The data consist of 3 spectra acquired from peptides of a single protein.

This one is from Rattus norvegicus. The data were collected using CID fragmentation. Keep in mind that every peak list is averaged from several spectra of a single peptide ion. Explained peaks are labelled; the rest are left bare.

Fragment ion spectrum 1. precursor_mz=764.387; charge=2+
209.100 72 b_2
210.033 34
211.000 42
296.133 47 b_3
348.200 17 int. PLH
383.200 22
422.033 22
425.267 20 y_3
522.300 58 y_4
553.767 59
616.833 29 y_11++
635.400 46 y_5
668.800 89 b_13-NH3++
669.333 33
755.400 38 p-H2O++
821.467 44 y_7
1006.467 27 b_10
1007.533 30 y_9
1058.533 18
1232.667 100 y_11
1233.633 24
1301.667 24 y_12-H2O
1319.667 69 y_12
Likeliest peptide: AHSPQGEGEIPLHR [almost certain, 99%]

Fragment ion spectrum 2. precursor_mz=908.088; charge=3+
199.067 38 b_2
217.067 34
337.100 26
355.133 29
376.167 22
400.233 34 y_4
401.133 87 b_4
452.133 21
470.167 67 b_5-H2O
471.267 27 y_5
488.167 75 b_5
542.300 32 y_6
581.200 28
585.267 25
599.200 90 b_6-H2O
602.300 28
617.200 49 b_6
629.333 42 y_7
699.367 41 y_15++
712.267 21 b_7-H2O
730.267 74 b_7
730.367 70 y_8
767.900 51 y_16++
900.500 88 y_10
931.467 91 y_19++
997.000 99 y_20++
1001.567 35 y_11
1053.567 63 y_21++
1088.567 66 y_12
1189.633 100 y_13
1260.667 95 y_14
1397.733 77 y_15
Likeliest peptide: Q[Gln->pyro-Glu]SSDSELMAQQHHATSTGLTSAAGPAR [almost certain, 99%]

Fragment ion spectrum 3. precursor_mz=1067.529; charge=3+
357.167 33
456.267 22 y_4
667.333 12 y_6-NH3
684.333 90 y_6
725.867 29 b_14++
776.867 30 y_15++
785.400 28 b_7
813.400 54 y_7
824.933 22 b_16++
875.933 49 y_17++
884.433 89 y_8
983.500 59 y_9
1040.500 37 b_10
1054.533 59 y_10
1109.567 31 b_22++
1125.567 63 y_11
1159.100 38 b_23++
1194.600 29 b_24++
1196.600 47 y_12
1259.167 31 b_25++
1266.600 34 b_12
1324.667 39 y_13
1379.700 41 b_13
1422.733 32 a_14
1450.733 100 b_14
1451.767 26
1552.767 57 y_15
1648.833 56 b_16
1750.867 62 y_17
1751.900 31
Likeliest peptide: LGAEEERPGTPELAPTPMQAAAVAEPMPSPR [almost certain, 99%]

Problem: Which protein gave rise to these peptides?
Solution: SH3 and multiple ankyrin repeat domains protein 3 (Shank3, Q9JLU4).